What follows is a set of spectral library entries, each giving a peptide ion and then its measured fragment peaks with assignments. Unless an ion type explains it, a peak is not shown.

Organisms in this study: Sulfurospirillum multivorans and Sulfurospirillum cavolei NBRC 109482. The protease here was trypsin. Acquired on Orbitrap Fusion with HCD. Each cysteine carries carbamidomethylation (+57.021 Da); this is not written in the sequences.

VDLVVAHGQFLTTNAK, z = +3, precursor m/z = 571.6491
129.102 <100> y1-H2O
130.086 <24> y1-NH3
147.113 <51> y1
187.108 <46> a2
201.124 <19> y2-NH3
215.103 <63> b2
218.150 <15> y2
308.172 <12> internal VAH
328.187 <49> b3
332.193 <14> y3
427.256 <13> b4
433.241 <16> y4
534.289 <31> y5
558.795 <69> y10(2+)
594.313 <37> y11(2+)
643.848 <69> y12(2+)
647.374 <15> y6
693.382 <49> y13(2+)
749.924 <48> y14(2+)
794.444 <18> y7
922.502 <9> y8
979.523 <65> y9
1116.582 <27> y10
1187.620 <21> y11
Confidence: 99%

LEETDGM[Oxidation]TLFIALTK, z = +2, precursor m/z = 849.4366
102.055 <7> imm. E
104.053 <5> imm. M
120.081 <17> imm. F
129.102 <16> y1-H2O
130.086 <8> y1-NH3
147.113 <14> y1
215.139 <72> a2
225.123 <7> b2-H2O
243.134 <100> b2
248.160 <15> y2
354.166 <5> b3-H2O
361.244 <11> y3
372.177 <17> b3
432.282 <25> y4
545.366 <11> y5
692.435 <19> y6
805.518 <9> y7
906.567 <16> y8
1046.625 <9> y10-CH4SO
1110.625 <10> y10
1161.654 <6> y11-CH4SO
1225.653 <11> y11
1262.703 <7> y12-CH4SO
1326.698 <10> y12
1455.745 <5> y13
Confidence: 99%

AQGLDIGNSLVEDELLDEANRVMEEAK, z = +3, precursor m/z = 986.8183
129.102 <8> y1-H2O
130.086 <4> y1-NH3
143.118 <5> internal GL-CO
147.113 <9> y1
171.113 <6> internal GL
183.077 <16> b2-NH3
200.103 <37> b2
201.123 <7> y2-NH3
218.150 <11> y2
229.118 <5> internal LD
240.098 <4> b3-NH3
257.125 <37> b3
286.140 <12> internal GLD
299.171 <3> internal QGL
316.114 <7> internal DEA
329.182 <4> y3-H2O
342.214 <12> a4
347.193 <6> y3
353.182 <3> b4-NH3
370.208 <6> b4
372.188 <3> internal IGNS
414.199 <5> internal QGLD
467.225 <6> b5-H2O
468.209 <5> b5-NH3
476.235 <5> y4
485.236 <15> b5
570.326 <4> a6
598.320 <5> b6
607.276 <3> y5
945.942 <8> y16(2+)
946.444 <11> y16(2+) 13C
981.144 <4> prec-NH3(3+)
995.477 <10> y17(2+)
995.978 <16> y17(2+) 13C
1047.525 <3> y9
1052.018 <7> y18(2+)
1052.518 <13> y18(2+) 13C
1095.535 <12> y19(2+)
1096.036 <23> y19(2+) 13C
1152.555 <8> y20(2+)
1153.057 <14> y20(2+) 13C
1172.561 <6> y21-NH3(2+)
1173.057 <10> y21-NH3(2+) 13C
1176.570 <10> y10
1181.067 <47> y21(2+)
1181.568 <100> y21(2+) 13C
1237.608 <13> y22(2+)
1238.111 <35> y22(2+) 13C
1286.613 <5> y23-NH3(2+)
1291.599 <6> y11
1295.123 <19> y23(2+)
1295.624 <44> b13-NH3
1351.667 <3> y24(2+)
1371.665 <3> y25-NH3(2+)
1380.175 <12> y25(2+)
1404.681 <4> y12
Confidence: 99%

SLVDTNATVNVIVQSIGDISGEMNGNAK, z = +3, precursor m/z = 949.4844
129.102 <8> y1-H2O
147.113 <9> y1
173.128 <30> a2
198.087 <13> internal TN-H2O
201.123 <44> b2
213.160 <8> internal LV
214.119 <6> internal VN
216.098 <6> internal TN
218.150 <6> y2
228.134 <13> internal VQ
286.140 <6> internal IGD
300.192 <11> b3
315.166 <10> y3-NH3
327.202 <5> internal NVI
332.193 <4> y3
341.218 <4> internal IVQ
373.172 <9> y7-H2O(2+)
389.214 <17> y4
414.235 <6> internal TVNV
415.219 <8> b4
426.271 <6> internal VNVI
503.258 <16> y5
516.266 <6> b5
630.311 <5> b6
634.299 <18> y6
683.336 <10> b7-H2O
701.347 <17> b7
751.851 <4> y15-H2O(2+)
763.341 <8> y7
784.385 <7> b8-H2O
802.396 <6> b8
820.363 <51> y8
883.453 <14> b9-H2O
890.366 <7> y9-NH3
901.463 <7> b9
907.395 <78> y9
997.498 <5> b10-H2O
998.483 <4> b10-NH3
1015.506 <13> b10
1020.479 <22> y10
1096.565 <12> b11-H2O
1114.575 <34> b11
1135.505 <20> y11
1175.501 <9> y12-NH3
1192.527 <100> y12
1209.647 <7> b12-H2O
1210.641 <7> b12-NH3
1227.659 <11> b12
1305.612 <15> y13
1309.711 <4> b13-NH3
1326.729 <5> b13
1392.644 <17> y14
1503.677 <6> y15-NH3
1520.698 <6> y15
1619.771 <5> y16
Confidence: 90%